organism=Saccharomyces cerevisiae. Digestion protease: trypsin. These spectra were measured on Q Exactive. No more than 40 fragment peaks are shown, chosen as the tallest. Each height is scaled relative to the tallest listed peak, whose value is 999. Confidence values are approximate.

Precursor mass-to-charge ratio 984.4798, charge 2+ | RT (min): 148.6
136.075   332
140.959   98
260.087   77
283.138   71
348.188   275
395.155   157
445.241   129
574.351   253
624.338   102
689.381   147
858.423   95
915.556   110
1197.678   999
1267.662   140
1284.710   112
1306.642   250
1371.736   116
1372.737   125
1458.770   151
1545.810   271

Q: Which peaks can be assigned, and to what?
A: y3 at 348.19 | y5 at 574.35 | y6 at 689.38 | y8 at 915.56 | y11 at 1197.68 | y12 at 1284.71 | y13 at 1371.74 | y14 at 1458.77 | y15 at 1545.81 | b3 at 260.09 | int. PGQ at 283.14 | int. SGYS at 395.16 | immonium Y at 136.08 | y13 iso1 at 1372.74

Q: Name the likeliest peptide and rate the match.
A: DSGYSSSSPGQLLDILNSK - confident

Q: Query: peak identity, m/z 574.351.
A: The peak at m/z 574.351 comes from y5, that is, the last 5 residues (ILNSK), charge 1+.

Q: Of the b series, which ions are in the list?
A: b3.

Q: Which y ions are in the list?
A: y3, y5, y6, y8, y11, y12, y13, y14 and y15.

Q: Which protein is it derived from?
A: m7GpppN-mRNA hydrolase (DCP2, P53550), residues 432 to 450.